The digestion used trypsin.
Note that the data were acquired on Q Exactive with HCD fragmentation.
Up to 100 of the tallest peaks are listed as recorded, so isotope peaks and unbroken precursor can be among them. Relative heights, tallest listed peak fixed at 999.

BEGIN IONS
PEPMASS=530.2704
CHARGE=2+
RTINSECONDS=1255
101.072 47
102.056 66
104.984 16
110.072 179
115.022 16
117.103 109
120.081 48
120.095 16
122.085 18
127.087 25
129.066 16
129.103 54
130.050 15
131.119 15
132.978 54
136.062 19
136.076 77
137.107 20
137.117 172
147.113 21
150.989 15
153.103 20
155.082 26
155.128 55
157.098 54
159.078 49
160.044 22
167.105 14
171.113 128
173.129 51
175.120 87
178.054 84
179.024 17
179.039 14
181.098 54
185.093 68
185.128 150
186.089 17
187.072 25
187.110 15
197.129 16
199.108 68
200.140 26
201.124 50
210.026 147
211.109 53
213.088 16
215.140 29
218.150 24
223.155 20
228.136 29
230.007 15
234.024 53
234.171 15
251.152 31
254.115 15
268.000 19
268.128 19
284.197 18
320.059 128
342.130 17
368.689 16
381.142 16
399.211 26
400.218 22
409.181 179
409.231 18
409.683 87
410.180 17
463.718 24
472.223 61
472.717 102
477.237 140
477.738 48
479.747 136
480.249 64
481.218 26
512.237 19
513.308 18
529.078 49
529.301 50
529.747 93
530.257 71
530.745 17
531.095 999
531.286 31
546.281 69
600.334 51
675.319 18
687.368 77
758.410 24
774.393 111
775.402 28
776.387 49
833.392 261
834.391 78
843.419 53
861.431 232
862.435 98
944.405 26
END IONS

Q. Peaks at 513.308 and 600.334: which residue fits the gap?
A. The two peaks differ by 87.026; this matches serine (S), residue mass 87.032.

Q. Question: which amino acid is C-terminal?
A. Arginine (R)

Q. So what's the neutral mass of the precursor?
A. It comes to 1058.526 Da, via (m/z − 1.00728) × 2.

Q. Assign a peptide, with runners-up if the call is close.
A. TPSSSSLSQR(+10) (high)

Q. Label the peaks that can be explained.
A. 101.072 (immonium Q), 171.113 (a2), 181.098 (b2-H2O), 185.128 (y1), 199.108 (b2), 268.128 (b3-H2O), 479.747 (y9^2), 480.249 (y9^2+i), 513.308 (y4), 600.334 (y5), 687.368 (y6), 774.393 (y7), 775.402 (y7+i), 843.419 (y8-H2O), 861.431 (y8), 862.435 (y8+i)

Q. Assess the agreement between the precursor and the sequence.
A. The error is +2.9 ppm relative to the theoretical m/z of 530.2689.

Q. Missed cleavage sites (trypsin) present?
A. Missed cleavages: none.

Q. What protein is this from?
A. Rac GTPase-activating protein 1 (RACGAP1, Q9H0H5, Homo sapiens), residues 588 to 597.